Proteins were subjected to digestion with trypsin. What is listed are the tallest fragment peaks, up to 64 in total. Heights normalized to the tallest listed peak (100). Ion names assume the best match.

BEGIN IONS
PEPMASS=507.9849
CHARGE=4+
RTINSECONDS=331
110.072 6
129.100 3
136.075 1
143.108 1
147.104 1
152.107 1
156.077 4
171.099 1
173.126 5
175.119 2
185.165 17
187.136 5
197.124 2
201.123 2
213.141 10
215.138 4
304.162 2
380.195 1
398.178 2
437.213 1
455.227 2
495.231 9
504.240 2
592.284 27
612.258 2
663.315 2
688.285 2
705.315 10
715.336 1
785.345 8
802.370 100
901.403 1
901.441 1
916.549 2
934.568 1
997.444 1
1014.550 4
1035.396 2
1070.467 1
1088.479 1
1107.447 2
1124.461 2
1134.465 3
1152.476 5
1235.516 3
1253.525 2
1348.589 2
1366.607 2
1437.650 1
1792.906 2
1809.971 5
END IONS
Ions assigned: 156.077 -> y1 | 398.178 -> y4 | 495.231 -> y5 | 592.284 -> y6 | 663.315 -> y7 | 215.138 -> b2 | 1366.607 -> b12 | 1437.650 -> b13 | 1348.589 -> b12-H2O | 380.195 -> int(PPGQ) | 437.213 -> int(PPGQG) | 110.072 -> imm H
ID: LTVASHEEM(ox)HNTAPPGQGH
Certainty: 85%
Alternatives: none
Modified residues: oxidation on M9; Error: -0.7 ppm; Bond coverage: 6 of 18; Precursor neutral mass: 2027.910 Da